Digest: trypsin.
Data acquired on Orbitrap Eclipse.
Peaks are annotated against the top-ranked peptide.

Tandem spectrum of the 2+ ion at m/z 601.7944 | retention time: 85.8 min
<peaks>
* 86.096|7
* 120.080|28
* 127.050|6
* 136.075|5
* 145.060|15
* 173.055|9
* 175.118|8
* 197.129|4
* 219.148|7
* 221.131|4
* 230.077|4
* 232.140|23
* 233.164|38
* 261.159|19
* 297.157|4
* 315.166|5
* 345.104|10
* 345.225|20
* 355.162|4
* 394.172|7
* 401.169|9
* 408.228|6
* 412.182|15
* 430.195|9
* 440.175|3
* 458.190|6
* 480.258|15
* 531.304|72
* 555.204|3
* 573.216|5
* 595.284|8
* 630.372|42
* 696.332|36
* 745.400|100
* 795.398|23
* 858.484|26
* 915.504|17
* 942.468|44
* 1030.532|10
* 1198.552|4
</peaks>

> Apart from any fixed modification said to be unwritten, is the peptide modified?
Yes, this peptide has deamidation on N3.

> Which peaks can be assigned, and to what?
m/z 175.12: y1 +R
m/z 232.14: y2 +G
m/z 345.23: y3 +L
m/z 531.30: y4 +W
m/z 630.37: y5 +V
m/z 745.40: y6 +D
m/z 858.48: y7 +L
m/z 915.50: y8 +G
m/z 1030.53: y9 +N(deam)
m/z 173.06: b2 +DG
m/z 345.10: b4 +N(deam)G
m/z 458.19: b5 +L
m/z 573.22: b6 +D
m/z 440.18: b5-H2O
m/z 555.20: b6-H2O
m/z 145.06: a2
m/z 430.20: a5
m/z 230.08: int. GN(deam)G
m/z 401.17: int. N(deam)GLD
m/z 86.10: imm L/I

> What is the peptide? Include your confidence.
DGN(deam)GLDVWLGR (confidence 99%)

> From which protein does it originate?
Stress enhanced protein 1, chloroplastic (KIW84_065894, A0A9D4WI29, Pisum sativum), residues 79 to 89.